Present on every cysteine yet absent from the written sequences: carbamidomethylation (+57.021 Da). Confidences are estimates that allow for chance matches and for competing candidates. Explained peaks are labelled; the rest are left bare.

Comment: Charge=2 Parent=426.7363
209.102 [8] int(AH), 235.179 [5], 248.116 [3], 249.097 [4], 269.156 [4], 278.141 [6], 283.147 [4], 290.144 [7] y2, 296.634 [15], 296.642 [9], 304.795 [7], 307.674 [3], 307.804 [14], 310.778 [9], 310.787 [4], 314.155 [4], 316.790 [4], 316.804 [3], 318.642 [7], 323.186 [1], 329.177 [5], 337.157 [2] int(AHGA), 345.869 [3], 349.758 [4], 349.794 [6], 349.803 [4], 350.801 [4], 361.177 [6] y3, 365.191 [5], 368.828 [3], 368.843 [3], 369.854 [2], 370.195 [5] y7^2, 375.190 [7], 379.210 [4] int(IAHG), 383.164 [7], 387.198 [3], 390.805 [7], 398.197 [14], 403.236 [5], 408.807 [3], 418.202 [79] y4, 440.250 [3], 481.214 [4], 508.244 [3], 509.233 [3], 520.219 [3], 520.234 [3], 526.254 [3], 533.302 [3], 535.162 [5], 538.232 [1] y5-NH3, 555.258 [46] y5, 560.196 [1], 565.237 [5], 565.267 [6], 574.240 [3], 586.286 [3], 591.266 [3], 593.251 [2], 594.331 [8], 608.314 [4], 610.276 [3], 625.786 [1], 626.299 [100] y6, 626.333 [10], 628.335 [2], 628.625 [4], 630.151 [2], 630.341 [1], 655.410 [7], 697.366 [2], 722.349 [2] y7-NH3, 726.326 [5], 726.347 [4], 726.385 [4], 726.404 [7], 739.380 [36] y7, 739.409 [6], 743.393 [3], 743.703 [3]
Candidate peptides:
1) LIAHGADR: 0.99
Calculated mass: 851.4613 Da; Mass error: -3.9 ppm; Share of listed intensity explained: 48%; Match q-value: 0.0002; From protein: Methylcrotonyl-CoA carboxylase biotin-containing subunit (CCNA_02250, A0A0H3C9X8); Protein positions: 393-400

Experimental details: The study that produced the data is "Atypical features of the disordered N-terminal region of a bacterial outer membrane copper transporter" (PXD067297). Organism(s): Caulobacter vibrioides NA1000. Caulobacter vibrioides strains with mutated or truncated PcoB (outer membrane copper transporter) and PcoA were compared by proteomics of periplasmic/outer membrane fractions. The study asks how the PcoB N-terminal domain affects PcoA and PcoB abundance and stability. The sample: strain: NA1000; medium: PYE. Enzyme used for proteolysis: trypsin. Measured on timsTOF Pro.